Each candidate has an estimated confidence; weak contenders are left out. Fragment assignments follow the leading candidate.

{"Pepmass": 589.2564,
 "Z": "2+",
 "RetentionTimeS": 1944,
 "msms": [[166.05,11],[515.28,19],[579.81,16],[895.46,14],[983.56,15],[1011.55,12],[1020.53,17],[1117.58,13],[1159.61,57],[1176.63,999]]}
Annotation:
166.05: y1
Match: TTYSVSAQSSM[+15.9949]
Est. probability: 60%
Measured neutral mass: 1176.498 Da

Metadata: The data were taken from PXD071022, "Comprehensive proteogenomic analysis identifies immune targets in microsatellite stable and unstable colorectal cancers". The biological source of the sample is Homo sapiens. Conditions of this sample: material: primary tumor tissue (colon); clinical group: colorectal adenocarcinoma; extract: HLA class I peptides (W6/32 immunoprecipitation). The peptides under study were measured in the absence of a protease digestion step. Data were collected on Orbitrap Ascend.